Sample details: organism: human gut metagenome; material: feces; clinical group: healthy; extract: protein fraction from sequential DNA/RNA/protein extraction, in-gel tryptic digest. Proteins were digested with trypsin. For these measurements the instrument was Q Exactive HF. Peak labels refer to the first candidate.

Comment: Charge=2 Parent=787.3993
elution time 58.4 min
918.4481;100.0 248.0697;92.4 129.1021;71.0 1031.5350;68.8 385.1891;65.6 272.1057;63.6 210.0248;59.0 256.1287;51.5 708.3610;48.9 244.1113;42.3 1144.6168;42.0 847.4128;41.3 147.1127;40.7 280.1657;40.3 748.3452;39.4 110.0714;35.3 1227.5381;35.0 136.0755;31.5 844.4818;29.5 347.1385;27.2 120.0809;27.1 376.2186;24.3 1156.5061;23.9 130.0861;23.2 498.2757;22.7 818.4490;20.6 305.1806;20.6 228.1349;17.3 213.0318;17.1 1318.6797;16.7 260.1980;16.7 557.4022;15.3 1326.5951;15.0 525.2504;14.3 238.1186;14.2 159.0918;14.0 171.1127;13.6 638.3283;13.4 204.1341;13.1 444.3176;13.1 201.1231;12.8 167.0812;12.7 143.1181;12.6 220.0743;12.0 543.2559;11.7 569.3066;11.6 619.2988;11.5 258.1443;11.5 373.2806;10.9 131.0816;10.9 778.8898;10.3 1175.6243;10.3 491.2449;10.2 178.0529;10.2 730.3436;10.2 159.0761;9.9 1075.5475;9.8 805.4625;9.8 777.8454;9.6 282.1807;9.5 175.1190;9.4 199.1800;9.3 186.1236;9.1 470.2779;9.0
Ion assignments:
129.1021 → y1-18
130.0861 → y1-17
131.0816 → a2
143.1181 → internal AV-28
147.1127 → y1
159.0761 → b2
171.1127 → internal AV
186.1236 → y2-18
204.1341 → y2
228.1349 → a3
238.1186 → b3-18
244.1113 → internal PC(pam)-28
256.1287 → b3
272.1057 → internal PC(pam)
305.1806 → y3
376.2186 → y4
385.1891 → internal PC(pam)L
491.2449 → y5
498.2757 → internal PC(pam)LI
525.2504 → b5-18
543.2559 → b5
569.3066 → internal PC(pam)LIA
619.2988 → y6
638.3283 → b6-18
708.3610 → y13^2+
748.3452 → y7
778.8898 → precursor-17^2+
847.4128 → y8
918.4481 → y9
1031.5350 → y10
1144.6168 → y11
Best match: GTPC(pam)LIAVEQDATGK (fairly high, 90%)
PTMs: propionamide on C4
Elemental formula: C66H112N18O24S
Theoretical neutral mass: 1572.7818 Da
Intensity explained: 58%
Bonds covered: 13 of 14
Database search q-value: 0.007
Measured neutral mass: 1572.784 Da
Stretches of unproven order: G1-T2